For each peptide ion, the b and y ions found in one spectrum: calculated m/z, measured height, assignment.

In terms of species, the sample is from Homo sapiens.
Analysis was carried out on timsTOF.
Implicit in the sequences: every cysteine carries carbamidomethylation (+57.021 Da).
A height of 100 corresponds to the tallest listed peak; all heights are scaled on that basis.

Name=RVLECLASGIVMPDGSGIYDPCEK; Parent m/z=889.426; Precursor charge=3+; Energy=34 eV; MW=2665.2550
| mass | Abund % | assignment |
| --- | --- | --- |
| 669.29 | 100 | y12(2+) |
| 599.83 | 65 | b11(2+) |
| 665.35 | 63 | b12(2+) |
| 1337.57 | 51 | y12 |
| 734.81 | 49 | y13(2+) |
| 1099.59 | 46 | b10 |
| 986.51 | 44 | b9 |
| 842.46 | 39 | b7 |
| 1260.58 | 38 | b23(2+) |
| 533.24 | 36 | y4 |
| 550.30 | 34 | b10(2+) |
| 713.88 | 34 | b13(2+) |
| 491.22 | 33 | y8(2+) |
| 493.76 | 31 | b9(2+) |
| 784.34 | 31 | y14(2+) |
| 648.27 | 29 | y5 |
| 948.43 | 27 | y18(2+) |
| 771.42 | 27 | b6 |
| 421.73 | 26 | b7(2+) |
| 658.33 | 25 | b5 |
| 386.21 | 24 | b6(2+) |
| 1004.97 | 24 | y19(2+) |
| 498.30 | 24 | b4 |
| 771.39 | 24 | b14(2+) |
| 928.47 | 23 | b18(2+) |
| 799.91 | 23 | b15(2+) |
| 436.19 | 22 | y3 |
| 1067.52 | 22 | b20(2+) |
| 843.42 | 20 | b16(2+) |
| 1240.52 | 20 | y11 |
| 1329.70 | 20 | b12 |
| 924.41 | 19 | y7 |
| 981.43 | 18 | y8 |
| 811.33 | 17 | y6 |
| 912.91 | 16 | y17(2+) |
| 1068.47 | 15 | y9 |
| 871.93 | 14 | b17(2+) |
| 1198.66 | 14 | b11 |
| 1149.51 | 12 | y21(2+) |
| 929.49 | 11 | b8 |
| 1468.61 | 7 | y13 |
| 1125.49 | 7 | y10 |
END

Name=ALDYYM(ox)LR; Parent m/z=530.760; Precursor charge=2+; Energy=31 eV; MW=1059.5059
| mass | Abund % | assignment |
| --- | --- | --- |
| 876.39 | 100 | y6 |
| 288.20 | 43 | y2 |
| 598.30 | 40 | y4 |
| 435.24 | 23 | y3 |
| 300.16 | 23 | b3 |
| 761.37 | 23 | y5 |
| 463.22 | 20 | b4 |
| 773.32 | 17 | b6 |
| 989.48 | 9 | y7 |
END

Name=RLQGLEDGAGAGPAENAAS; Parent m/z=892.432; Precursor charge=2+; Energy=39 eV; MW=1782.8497
| mass | Abund % | assignment |
| --- | --- | --- |
| 716.32 | 100 | y8 |
| 362.17 | 79 | y4 |
| 659.30 | 68 | y7 |
| 1293.65 | 64 | b14 |
| 491.21 | 56 | y5 |
| 844.38 | 50 | y10 |
| 812.43 | 45 | b7 |
| 940.48 | 43 | b9 |
| 568.36 | 37 | b5 |
| 1068.54 | 28 | b11 |
END

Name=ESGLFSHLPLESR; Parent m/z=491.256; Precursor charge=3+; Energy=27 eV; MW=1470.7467
| mass | Abund % | assignment |
| --- | --- | --- |
| 628.34 | 100 | y11(2+) |
| 851.47 | 77 | y7 |
| 543.29 | 74 | y9(2+) |
| 391.19 | 69 | y3 |
| 601.33 | 58 | y5 |
| 671.86 | 52 | y12(2+) |
| 938.51 | 34 | y8 |
END

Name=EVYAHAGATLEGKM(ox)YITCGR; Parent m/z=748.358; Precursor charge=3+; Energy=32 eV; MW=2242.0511
| mass | Abund % | assignment |
| --- | --- | --- |
| 600.29 | 100 | b12(2+) |
| 551.26 | 93 | y9(2+) |
| 672.33 | 86 | y11(2+) |
| 822.40 | 64 | y15(2+) |
| 758.37 | 47 | y13(2+) |
| 1013.51 | 44 | b10 |
| 769.37 | 43 | y6 |
| 600.28 | 38 | b5 |
| 728.34 | 29 | b7 |
| 1142.55 | 27 | b11 |
| 900.42 | 18 | b9 |
END

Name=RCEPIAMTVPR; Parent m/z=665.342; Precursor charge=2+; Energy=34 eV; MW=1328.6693
| mass | Abund % | assignment |
| --- | --- | --- |
| 884.50 | 100 | y8 |
| 446.18 | 34 | b3 |
| 272.17 | 30 | y2 |
| 727.36 | 29 | b6 |
| 959.44 | 27 | b8 |
| 1013.54 | 21 | y9 |
| 1058.51 | 18 | b9 |
| 371.24 | 18 | y3 |
| 472.29 | 16 | y4 |
| 656.32 | 16 | b5 |
| 603.33 | 15 | y5 |
| 1155.56 | 13 | b10 |
| 543.23 | 12 | b4 |
| 674.37 | 8 | y6 |
| 1173.58 | 8 | y10 |
| 317.14 | 7 | b2 |
| 787.45 | 6 | y7 |
| 858.40 | 6 | b7 |
END

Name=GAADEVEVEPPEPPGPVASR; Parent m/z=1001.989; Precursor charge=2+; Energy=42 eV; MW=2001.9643
| mass | Abund % | assignment |
| --- | --- | --- |
| 900.39 | 100 | b9 |
| 1103.58 | 71 | y11 |
| 672.28 | 50 | b7 |
| 780.44 | 49 | y8 |
| 432.26 | 47 | y4 |
| 997.45 | 38 | b10 |
| 1006.53 | 38 | y10 |
| 543.24 | 36 | b6 |
| 683.38 | 28 | y7 |
END

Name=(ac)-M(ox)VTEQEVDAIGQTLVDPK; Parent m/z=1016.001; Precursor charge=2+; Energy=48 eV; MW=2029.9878
| mass | Abund % | assignment |
| --- | --- | --- |
| 458.26 | 100 | y4 |
| 244.17 | 95 | y2 |
| 519.21 | 78 | b4 |
| 1512.79 | 77 | y14 |
| 359.19 | 70 | y3 |
| 1061.45 | 65 | b9 |
| 857.47 | 60 | y8 |
| 875.38 | 60 | b7 |
| 800.45 | 59 | y7 |
| 970.56 | 56 | y9 |
| 776.31 | 52 | b6 |
END